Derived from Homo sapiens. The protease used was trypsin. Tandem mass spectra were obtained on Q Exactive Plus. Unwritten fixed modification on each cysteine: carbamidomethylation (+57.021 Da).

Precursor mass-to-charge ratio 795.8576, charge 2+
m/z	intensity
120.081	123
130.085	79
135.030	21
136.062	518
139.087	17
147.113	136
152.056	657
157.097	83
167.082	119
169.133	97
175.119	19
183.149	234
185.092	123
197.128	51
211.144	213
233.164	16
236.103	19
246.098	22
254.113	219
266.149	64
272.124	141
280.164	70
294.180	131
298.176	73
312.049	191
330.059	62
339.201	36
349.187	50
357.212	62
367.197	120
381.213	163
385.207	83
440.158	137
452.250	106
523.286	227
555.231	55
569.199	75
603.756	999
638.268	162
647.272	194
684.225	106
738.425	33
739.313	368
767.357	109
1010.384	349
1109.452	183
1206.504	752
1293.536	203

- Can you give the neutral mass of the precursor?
  Evaluating 2 × (m/z − 1.00728) gives 1589.701 Da.

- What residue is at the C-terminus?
  Lysine [K].

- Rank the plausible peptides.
  1. LPSSPVY[Phospho]EDAASFK - 99%

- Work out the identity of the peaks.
  y1 +K (147.11) | y2 +F (294.18) | y3 +S (381.21) | y4 +A (452.25) | y5 +A (523.29) | y7 +ED (767.36) | y8 +Y[Phospho] (1010.38) | y9 +V (1109.45) | y9^2+ (555.23) | y10 +P (1206.50) | y10^2+ (603.76) | y11 +S (1293.54) | y11^2+ (647.27) | y13^2+ +PS (739.31) | b2 +LP (211.14) | b3 +S (298.18) | b4 +S (385.21) | y1-17 (130.09) | y11-18^2+ (638.27) | b3-18 (280.16) | b4-18 (367.20) | a2 (183.15) | a4 (357.21) | internal PS-28 (157.10) | internal PS-18 (167.08) | internal PV-28 (169.13) | internal PS (185.09) | internal PV (197.13) | internal PSS-18 (254.11) | internal PSS (272.12) | internal PVY[Phospho] (440.16) | internal PVY[Phospho]E (569.20) | internal PVY[Phospho]ED (684.23) | F immonium (120.08)